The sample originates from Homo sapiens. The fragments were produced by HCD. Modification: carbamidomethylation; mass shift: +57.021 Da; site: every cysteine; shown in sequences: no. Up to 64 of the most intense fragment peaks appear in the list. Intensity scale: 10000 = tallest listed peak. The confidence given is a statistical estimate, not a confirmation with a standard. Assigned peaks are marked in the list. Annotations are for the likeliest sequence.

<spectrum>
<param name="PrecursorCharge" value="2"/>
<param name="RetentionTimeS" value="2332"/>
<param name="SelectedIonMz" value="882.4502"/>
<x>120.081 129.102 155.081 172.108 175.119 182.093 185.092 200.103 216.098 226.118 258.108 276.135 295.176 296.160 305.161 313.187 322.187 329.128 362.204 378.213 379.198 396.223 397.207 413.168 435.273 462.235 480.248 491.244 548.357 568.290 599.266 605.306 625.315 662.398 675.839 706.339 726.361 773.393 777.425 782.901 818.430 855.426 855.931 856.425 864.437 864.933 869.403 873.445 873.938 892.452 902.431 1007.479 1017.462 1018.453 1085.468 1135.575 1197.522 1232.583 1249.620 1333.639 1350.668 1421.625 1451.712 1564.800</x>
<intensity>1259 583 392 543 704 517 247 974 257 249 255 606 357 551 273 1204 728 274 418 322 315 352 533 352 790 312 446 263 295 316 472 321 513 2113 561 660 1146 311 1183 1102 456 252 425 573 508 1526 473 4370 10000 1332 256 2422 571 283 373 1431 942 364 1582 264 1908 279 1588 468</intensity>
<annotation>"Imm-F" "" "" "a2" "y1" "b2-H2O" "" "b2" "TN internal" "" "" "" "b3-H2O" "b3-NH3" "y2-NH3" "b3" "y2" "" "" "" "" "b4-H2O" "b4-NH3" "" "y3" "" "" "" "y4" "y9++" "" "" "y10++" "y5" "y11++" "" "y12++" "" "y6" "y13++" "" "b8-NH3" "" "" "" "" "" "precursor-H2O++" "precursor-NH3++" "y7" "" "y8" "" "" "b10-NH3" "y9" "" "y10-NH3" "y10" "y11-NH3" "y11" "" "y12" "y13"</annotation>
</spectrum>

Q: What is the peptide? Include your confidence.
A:
* QALTTNKDDDNILFR	99%

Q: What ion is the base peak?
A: The peak at m/z 873.938 is precursor-NH3++: the whole peptide after loss of ammonia.

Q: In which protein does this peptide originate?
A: Interleukin-6 receptor subunit alpha (IL6R, P08887), residues 332 to 346.